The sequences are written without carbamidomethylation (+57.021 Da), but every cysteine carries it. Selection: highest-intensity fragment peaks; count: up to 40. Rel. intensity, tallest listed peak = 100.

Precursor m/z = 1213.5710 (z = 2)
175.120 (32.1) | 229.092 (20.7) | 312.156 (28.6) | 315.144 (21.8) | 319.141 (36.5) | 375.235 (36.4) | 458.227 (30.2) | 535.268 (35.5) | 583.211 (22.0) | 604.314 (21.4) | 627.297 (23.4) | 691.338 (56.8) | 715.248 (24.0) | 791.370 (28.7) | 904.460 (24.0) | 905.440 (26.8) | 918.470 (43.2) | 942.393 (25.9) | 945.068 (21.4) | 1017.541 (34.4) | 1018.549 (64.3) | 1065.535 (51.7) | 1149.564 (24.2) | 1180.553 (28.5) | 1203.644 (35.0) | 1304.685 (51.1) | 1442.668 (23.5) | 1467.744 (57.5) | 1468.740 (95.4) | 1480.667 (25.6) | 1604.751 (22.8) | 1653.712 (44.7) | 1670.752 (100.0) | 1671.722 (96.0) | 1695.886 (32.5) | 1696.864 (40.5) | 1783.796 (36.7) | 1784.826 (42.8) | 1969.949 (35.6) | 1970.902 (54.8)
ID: EENNNMNIYTSVLLNNMDGIK [strong, 90%]
Modifications: none
Chemical formula: C101H164N28O37S2
Monoisotopic mass: 2425.1254 Da
Mass error: +0.9 ppm
Share of listed intensity explained: 24%
Bond coverage: 6 of 20
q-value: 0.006
Measured neutral mass: 2425.127 Da
Stretches of unproven order: E1-I8, S11-V12, N15-K21
Assignments:
ion	m/z
y(13) iso1	1468.740
y(13)	1467.744
y(12)	1304.685
y(11)	1203.644
y(9)	1017.541
y(7)	791.370
b(6)-NH3	715.248
y(8)	904.460
b(5)-H2O	583.211

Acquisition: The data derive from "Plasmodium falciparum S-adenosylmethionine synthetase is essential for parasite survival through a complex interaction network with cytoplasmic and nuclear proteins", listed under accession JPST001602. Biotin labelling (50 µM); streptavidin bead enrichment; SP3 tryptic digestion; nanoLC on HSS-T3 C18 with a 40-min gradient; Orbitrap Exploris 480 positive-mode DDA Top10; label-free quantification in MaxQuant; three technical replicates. Sample conditions: organism: Plasmodium falciparum; strain: NF54; extract: streptavidin pull-down of biotinylated proteins; method: nanoLC-MS/MS Orbitrap Exploris 480 DDA positive mode. Protease: trypsin. Fragmentation: HCD.